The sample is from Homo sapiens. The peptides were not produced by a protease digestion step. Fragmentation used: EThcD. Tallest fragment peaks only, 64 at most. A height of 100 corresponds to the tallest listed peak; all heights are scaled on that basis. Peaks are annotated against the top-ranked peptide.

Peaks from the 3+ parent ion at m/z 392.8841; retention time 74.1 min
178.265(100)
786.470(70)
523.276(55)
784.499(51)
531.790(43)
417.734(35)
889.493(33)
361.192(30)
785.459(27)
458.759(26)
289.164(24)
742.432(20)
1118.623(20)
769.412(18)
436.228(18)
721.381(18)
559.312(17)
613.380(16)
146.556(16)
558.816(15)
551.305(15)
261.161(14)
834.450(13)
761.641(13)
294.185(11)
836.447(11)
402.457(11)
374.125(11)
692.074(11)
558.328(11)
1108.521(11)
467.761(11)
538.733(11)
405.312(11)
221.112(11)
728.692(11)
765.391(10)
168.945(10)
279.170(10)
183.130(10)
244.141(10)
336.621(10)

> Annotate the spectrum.
613.38 [z(5)] | 742.43 [z(6)] | 889.49 [z(7)] | 458.76 [b(7)²⁺] | 523.28 [b(8)²⁺] | 289.16 [c(2)] | 436.23 [c(3)] | 721.38 [c(5)] | 361.19 [c(5)²⁺] | 834.45 [c(6)] | 417.73 [c(6)²⁺] | 531.79 [c(8)²⁺] | 244.14 [a(2)]

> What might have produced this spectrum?
DRFERLVEL
Reliability: 99%